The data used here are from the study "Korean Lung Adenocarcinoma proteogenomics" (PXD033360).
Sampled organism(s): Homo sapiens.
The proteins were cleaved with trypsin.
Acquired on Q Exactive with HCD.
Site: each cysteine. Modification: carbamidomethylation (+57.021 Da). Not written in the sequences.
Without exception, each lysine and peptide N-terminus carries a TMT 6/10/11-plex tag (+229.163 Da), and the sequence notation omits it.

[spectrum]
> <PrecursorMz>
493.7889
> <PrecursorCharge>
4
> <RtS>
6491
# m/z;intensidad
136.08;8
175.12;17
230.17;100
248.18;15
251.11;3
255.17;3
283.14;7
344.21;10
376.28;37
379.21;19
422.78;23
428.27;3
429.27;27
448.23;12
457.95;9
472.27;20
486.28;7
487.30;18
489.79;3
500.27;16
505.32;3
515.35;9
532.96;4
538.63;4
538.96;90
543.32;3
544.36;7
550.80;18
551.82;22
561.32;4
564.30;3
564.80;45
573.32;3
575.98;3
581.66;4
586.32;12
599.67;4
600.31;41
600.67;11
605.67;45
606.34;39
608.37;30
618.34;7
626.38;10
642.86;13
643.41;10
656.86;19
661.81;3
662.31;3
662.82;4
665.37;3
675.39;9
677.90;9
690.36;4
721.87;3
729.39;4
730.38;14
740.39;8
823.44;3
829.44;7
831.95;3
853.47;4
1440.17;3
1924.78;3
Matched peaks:
- y1, 376.28
- y5²⁺, 422.78
- y6²⁺, 487.30
- y7²⁺, 551.82
- y8²⁺, 608.37
- y9³⁺, 457.95
- b1, 344.21
- b2, 472.27
- b4²⁺, 379.21
- b6²⁺, 500.27
- b7²⁺, 564.80
- b8²⁺, 600.31
- b9²⁺, 656.86
- b11³⁺, 532.96
- y2-NH3, 515.35
- y3-NH3, 643.41
- y9-NH3²⁺, 677.90
- b4-NH3, 740.39
- b5-NH3, 853.47
- a3, 573.32
- cleaved tag, 230.17
Possible peptides:
1. NQERLEEALQRK 99%
PTMs: only the fixed ones
Chemical formula: C78[13C]8H148N24[15N]2O26
Precursor error: -0.1 ppm
Backbone bonds with an ion: 10 of 11
Observed mass: 1971.126 Da
Order taken from the database: Q10-R11